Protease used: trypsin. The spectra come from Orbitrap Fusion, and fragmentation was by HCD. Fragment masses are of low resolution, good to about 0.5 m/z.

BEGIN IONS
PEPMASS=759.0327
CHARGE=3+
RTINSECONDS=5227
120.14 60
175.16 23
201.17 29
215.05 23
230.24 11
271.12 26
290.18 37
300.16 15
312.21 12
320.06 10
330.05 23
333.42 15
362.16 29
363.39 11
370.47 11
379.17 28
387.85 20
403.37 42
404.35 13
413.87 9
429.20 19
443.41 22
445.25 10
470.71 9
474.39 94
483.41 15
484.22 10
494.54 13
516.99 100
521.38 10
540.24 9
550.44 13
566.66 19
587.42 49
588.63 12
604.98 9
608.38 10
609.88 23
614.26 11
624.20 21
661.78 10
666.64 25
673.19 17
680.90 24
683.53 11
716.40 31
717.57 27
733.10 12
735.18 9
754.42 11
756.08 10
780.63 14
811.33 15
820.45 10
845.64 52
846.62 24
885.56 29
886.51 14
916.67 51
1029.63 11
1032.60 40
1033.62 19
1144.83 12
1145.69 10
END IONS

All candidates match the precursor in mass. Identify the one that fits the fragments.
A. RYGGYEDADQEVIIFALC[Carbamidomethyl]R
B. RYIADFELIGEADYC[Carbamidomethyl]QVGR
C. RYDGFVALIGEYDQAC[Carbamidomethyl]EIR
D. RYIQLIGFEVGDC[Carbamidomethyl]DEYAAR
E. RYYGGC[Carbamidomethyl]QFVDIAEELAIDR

Pick E, RYYGGC[Carbamidomethyl]QFVDIAEELAIDR. Matched b and y ions: 6 for A, 5 for B, 2 for C, 4 for D and 22 for E.

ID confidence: firm
Identified fragments: {"Imm-F": 120.14, "y1": 175.16, "y2": 290.18, "y3": 403.37, "y3 13C": 404.35, "b7^2": 443.41, "y4": 474.39, "b3": 483.41, "b8^2": 516.99, "b4": 540.24, "b9^2": 566.66, "y5": 587.42, "b10^2": 624.20, "y6": 716.40, "b13^2": 780.63, "y7": 845.64, "y7 13C": 846.62, "b7": 885.56, "b7 13C": 886.51, "y8": 916.67, "y9": 1029.63, "b8": 1032.60, "b8 13C": 1033.62, "y10": 1144.83, "y10 13C": 1145.69}